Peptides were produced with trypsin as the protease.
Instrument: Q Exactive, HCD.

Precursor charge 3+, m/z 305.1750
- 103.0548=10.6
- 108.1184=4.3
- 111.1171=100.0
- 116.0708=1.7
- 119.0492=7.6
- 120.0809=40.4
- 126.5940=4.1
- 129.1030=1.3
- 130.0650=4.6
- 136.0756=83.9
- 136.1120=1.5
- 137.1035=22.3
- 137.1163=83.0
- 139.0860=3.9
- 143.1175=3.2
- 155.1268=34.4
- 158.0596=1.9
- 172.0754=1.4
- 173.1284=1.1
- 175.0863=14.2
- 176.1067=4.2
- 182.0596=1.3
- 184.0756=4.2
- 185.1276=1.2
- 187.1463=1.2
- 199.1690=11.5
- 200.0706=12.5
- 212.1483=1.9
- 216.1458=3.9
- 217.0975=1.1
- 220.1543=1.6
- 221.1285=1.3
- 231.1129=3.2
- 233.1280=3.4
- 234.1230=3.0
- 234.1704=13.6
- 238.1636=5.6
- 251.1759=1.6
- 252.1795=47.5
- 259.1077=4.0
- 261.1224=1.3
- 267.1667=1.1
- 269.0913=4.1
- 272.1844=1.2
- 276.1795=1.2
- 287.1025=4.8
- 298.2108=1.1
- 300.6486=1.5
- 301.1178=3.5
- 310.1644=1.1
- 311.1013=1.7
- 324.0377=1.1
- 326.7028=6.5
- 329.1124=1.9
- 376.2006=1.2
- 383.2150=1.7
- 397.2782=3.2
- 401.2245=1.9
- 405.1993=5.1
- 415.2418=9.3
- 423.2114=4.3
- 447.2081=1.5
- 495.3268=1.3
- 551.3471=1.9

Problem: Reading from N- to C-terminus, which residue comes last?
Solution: K = lysine.

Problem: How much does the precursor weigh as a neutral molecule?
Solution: First m/z − 1.00728, then × 3: 912.503 Da.

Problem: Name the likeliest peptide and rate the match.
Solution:
1. NFTK[+8.0142]YPK[+8.0142]	98%

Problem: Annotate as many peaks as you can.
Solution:
136.0756,imm Y
137.1163,y1-H2O
252.1795,y2
120.0809,imm F
155.1268,y1
234.1704,y2-H2O
415.2418,y3
326.7028,y5(2+)
126.5940,y2(2+)
234.1230,a2
401.2245,int. TK[+8.0142]Y
551.3471,y4
383.2150,int. TK[+8.0142]Y-H2O
276.1795,y4(2+)